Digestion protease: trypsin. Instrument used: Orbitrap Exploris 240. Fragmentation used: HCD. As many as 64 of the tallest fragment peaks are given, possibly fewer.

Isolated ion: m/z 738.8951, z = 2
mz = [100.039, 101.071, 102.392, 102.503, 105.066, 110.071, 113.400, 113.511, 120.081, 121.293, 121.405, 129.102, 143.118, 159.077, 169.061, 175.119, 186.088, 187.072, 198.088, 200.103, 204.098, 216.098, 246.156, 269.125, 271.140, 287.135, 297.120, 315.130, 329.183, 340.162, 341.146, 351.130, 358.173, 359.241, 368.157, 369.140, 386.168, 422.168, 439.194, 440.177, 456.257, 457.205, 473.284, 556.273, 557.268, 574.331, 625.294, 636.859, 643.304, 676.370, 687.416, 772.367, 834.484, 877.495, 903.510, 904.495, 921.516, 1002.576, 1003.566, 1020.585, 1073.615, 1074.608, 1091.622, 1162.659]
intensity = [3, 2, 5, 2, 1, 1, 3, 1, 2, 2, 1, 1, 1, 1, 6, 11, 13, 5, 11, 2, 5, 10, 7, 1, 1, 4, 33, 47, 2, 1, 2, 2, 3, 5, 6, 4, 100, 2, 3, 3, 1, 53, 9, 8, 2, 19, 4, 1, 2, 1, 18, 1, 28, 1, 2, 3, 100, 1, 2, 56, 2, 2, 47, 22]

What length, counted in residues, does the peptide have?
The peptide has 14 residues.

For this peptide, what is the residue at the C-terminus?
The residue is arginine (R).

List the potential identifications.
[Acetyl]-GSQAAVSFLTNIAR (0.99)

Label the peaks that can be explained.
{"100.039": "b1", "101.071": "imm. Q", "120.081": "imm. F", "159.077": "a2", "169.061": "b2-H2O", "175.119": "y1", "187.072": "b2", "198.088": "int SQ-H2O", "200.103": "int QA", "216.098": "int SQ", "246.156": "y2", "271.140": "int QAA", "287.135": "a3", "297.120": "b3-H2O", "315.130": "b3", "329.183": "int LTN", "358.173": "a4", "359.241": "y3", "368.157": "b4-H2O", "369.140": "b4-NH3", "386.168": "b4", "439.194": "b5-H2O", "440.177": "b5-NH3", "456.257": "y4-NH3", "457.205": "b5", "473.284": "y4", "556.273": "b6", "574.331": "y5", "625.294": "b7-H2O", "636.859": "y12-H2O^2", "643.304": "b7", "687.416": "y6", "772.367": "b8-H2O", "834.484": "y7", "903.510": "y8-H2O", "904.495": "y8-NH3", "921.516": "y8", "1002.576": "y9-H2O", "1003.566": "y9-NH3", "1020.585": "y9", "1073.615": "y10-H2O", "1074.608": "y10-H2O 13C", "1091.622": "y10", "1162.659": "y11"}

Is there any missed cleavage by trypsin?
There are none.

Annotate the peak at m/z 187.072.
For m/z 187.072, the assignment is b2: the first 2 residues (GS), charge 1+.

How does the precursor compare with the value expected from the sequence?
We calculate m/z 738.8939, so the error is +1.6 ppm.